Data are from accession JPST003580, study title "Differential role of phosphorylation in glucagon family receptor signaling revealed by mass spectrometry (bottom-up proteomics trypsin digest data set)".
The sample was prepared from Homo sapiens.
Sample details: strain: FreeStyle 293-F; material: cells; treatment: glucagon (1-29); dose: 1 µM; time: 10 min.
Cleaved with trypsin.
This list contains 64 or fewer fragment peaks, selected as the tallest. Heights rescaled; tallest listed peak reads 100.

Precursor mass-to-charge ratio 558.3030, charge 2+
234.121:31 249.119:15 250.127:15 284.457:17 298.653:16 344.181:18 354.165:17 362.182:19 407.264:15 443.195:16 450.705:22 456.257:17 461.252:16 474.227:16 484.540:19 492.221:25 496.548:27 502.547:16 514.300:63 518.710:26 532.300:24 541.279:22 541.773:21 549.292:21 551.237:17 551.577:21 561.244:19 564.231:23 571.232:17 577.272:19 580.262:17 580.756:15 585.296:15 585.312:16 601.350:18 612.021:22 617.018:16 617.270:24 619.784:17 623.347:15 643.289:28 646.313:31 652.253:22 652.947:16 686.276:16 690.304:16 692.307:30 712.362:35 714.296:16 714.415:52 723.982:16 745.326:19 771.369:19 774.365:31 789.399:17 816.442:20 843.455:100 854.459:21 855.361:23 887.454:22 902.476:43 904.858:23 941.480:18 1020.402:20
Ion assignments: y(7) at 902.476 | p-H2O^2 at 549.292 | b(5) at 771.369 | b(7) at 941.480 | y(6) at 789.399 | b(3) at 456.257 | b(4) at 585.296
Peptide call: [Carbamidomethyl]-RLEEWLGR
Assignment confidence: less likely, 30%
Other possibilities: -